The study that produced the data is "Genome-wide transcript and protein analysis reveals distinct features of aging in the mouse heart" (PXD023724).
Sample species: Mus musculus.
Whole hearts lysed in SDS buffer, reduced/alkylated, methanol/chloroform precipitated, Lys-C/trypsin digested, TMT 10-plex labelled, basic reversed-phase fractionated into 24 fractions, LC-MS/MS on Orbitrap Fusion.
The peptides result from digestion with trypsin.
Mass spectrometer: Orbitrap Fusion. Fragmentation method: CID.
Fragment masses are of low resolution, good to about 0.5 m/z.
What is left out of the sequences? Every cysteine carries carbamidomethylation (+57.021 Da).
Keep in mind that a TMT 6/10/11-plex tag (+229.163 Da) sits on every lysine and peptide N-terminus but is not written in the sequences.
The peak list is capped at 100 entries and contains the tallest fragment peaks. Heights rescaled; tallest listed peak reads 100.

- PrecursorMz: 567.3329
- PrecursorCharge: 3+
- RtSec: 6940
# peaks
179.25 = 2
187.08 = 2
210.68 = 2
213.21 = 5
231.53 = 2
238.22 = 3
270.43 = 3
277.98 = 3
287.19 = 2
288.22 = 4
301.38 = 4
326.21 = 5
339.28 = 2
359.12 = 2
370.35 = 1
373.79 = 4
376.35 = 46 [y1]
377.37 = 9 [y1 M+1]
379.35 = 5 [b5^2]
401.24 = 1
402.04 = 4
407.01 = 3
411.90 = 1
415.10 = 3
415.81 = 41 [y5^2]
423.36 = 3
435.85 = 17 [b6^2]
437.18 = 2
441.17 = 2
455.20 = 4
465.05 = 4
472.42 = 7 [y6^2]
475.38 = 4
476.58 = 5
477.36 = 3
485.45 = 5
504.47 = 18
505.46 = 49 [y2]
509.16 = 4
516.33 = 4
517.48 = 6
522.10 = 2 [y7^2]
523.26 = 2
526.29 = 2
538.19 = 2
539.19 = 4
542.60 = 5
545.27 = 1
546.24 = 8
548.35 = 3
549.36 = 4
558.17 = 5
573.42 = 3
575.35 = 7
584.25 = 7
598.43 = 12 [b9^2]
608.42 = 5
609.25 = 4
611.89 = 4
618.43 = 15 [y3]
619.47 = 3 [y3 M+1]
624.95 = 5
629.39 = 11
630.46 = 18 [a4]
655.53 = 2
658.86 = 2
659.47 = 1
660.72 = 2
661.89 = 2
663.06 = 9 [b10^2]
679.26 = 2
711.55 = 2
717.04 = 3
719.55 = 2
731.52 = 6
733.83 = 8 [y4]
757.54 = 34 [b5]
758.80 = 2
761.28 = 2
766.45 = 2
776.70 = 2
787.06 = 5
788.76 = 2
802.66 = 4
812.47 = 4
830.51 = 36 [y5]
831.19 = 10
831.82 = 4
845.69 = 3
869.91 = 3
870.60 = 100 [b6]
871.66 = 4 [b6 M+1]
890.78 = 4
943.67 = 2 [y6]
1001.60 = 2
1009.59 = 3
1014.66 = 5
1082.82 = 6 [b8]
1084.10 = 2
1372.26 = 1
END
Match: EGELVLPDLEK (high)
Monoisotopic mass: 1698.9809 Da | Explained intensity: 59% | Cleavages seen: 7 of 10 | Protein match: LIM domain only 7 (Lmo7, A0AAQ4VMW3) | Position in protein: 504-514 | Organism: Mus musculus | Neutral mass: 1698.977 Da | Stretches of unproven order: E1-L4